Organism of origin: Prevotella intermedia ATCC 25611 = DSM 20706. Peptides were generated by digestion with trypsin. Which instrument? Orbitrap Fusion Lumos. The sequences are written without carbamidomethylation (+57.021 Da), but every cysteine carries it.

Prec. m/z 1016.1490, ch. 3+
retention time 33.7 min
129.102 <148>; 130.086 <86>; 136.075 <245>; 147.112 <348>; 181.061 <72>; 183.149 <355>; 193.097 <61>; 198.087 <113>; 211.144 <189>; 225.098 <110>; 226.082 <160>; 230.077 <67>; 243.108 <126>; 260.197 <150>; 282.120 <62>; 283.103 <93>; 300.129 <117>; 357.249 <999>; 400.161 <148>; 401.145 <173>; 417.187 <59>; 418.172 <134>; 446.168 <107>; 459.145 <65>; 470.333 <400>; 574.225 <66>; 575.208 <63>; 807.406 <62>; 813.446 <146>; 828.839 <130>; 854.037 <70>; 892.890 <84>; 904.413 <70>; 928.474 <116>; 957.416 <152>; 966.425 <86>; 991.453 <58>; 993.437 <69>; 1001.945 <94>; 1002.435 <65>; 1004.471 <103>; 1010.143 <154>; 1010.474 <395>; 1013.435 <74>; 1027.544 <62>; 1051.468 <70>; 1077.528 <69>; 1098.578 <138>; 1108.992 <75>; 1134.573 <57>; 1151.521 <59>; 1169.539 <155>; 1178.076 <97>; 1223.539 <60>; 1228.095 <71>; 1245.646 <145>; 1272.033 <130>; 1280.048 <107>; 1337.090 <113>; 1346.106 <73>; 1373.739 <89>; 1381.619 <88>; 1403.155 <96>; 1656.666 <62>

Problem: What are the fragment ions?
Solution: y_1+ 147.112, y_2+ 260.197, y_3+ 357.249, y_4+ 470.333, y_7+ 813.446, y_8+ 928.474, y_9+ 1027.544, y_10+ 1098.578, y_11+ 1245.646, y_12+ 1373.739, y_18++ 1077.528, y_21++ 1228.095, b_2+ 243.108, b_3+ 300.129, y_1-H2O+ 129.102, y_1-NH3+ 130.086, b_2-H2O+ 225.098, b_2-NH3+ 226.082, b_3-H2O+ 282.120, b_3-NH3+ 283.103, b_4-NH3+ 446.168, b_5-H2O+ 574.225, b_5-NH3+ 575.208, b_9-NH3+ 1013.435, b_10-NH3+ 1169.539, b_12-NH3+ 1381.619, b_14-NH3+ 1656.666, b_14-NH3++ 828.839, b_15-NH3++ 892.890, b_16-NH3++ 966.425, b_17-NH3++ 1001.945, b_18-NH3++ 1051.468, b_19-NH3++ 1108.992, b_22-H2O++ 1280.048, b_23-NH3++ 1337.090, precursor-H2O+++ 1010.143, precursor-NH3+++ 1010.474, int(LP-CO) 183.149, int(LP) 211.144, int(DN) 230.077, int(DNND) 459.145, imm. Y 136.075

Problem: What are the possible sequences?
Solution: QNGYETSLHRPDCDKFAVDNNDLPIK
Probability: 0.99

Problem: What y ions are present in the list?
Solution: y1, y2, y3, y4, y7, y8, y9, y10, y11, y12, y18 and y21.

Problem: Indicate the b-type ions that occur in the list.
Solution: b2 and b3.